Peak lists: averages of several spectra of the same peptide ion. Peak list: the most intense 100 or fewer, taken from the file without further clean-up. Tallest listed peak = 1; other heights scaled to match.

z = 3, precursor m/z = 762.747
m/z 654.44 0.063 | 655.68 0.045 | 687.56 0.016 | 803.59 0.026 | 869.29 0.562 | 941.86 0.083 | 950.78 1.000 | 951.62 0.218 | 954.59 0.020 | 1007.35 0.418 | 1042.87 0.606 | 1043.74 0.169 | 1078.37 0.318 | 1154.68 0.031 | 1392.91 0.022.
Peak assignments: 654.44 = y5, 1154.68 = y9, 869.29 = y14^2+, 950.78 = y15^2+, 1007.35 = y16^2+, 1042.87 = y17^2+, 1078.37 = y18^2+, 1392.91 = y11-NH3, 941.86 = b16^2+ or y15-H2O^2+
Likeliest peptide: MAALYTLIVREEEIHITQR
Est. probability: 0.99
Other candidates: -
PTMs: none | Elemental formula: C101H168N28O30S | Matched intensity: 86% | Backbone bonds with an ion: 7 of 18 | Stretches of unproven order: T6-R10, E11-I14, H15-R19

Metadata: Sample from Zea mays. Ions fragmented via HCD. The fragment scans are low resolution (about ±0.5 m/z).